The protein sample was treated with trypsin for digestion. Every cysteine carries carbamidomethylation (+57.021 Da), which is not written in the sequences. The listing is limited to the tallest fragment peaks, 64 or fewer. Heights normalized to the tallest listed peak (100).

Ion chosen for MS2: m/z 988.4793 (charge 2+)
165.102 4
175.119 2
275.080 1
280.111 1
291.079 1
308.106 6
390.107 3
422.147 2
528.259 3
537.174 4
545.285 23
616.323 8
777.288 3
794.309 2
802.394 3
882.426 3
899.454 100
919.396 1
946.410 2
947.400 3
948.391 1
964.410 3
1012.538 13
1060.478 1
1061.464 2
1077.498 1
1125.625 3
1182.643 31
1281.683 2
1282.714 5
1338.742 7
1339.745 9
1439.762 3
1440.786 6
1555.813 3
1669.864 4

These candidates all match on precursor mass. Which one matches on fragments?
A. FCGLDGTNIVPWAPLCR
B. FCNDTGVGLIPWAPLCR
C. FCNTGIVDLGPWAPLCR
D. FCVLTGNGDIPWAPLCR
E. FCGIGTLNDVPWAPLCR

B fits best.

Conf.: very high
Interpreted peaks: 175.119 y1, 545.285 y4, 616.323 y5, 802.394 y6, 899.454 y7, 1012.538 y8, 1125.625 y9, 1182.643 y10, 1338.742 y12, 1439.762 y13, 308.106 b2, 422.147 b3, 537.174 b4, 794.309 b7, 964.410 b9, 1077.498 b10, 528.259 y4-NH3, 882.426 y7-NH3, 777.288 b7-NH3, 946.410 b9-H2O, 947.400 b9-NH3, 1060.478 b10-NH3, 280.111 a2, 275.080 internal CN, 390.107 internal CND, 1339.745 y12 iso1